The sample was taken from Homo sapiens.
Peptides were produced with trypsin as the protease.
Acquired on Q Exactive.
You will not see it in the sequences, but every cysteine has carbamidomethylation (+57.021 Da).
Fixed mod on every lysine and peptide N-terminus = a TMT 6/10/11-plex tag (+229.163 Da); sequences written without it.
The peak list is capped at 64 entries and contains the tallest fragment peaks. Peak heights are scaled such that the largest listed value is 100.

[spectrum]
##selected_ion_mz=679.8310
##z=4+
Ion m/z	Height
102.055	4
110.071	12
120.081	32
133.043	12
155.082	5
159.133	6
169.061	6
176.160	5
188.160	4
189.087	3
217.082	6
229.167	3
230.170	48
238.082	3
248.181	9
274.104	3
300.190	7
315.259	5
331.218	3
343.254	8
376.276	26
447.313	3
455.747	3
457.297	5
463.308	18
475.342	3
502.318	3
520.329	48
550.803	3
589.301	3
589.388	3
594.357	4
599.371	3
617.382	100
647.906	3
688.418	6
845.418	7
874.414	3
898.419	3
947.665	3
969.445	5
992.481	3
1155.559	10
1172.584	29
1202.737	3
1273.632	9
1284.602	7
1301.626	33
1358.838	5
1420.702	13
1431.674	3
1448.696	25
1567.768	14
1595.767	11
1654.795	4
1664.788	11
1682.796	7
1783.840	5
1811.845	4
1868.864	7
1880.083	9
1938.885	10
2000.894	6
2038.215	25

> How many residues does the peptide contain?
It contains 19 residues.

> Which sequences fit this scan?
INHCRFDEFFSEGCAPGSK, high, 99%

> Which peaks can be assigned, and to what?
376.28  y1
463.31  y2
520.33  y3
617.38  y4
688.42  y5
343.25  b1
457.30  b2
594.36  b3
455.75  b5²⁺
1172.58  b7
1301.63  b8
1448.70  b9
1595.77  b10
1682.80  b11
1811.85  b12
1868.86  b13
502.32  y3-H2O
599.37  y4-H2O
300.19  y4-H2O²⁺
1155.56  b7-NH3
1284.60  b8-NH3
1431.67  b9-NH3
1664.79  b11-H2O
315.26  a1
1273.63  a8
1420.70  a9
1567.77  a10
1654.80  a11
1783.84  a12
155.08  PG internal
189.09  SE-CO internal
217.08  SE internal
274.10  SEG internal
102.06  imm. E
110.07  imm. H
120.08  imm. F
133.04  imm. C(cam)
230.17  tag ion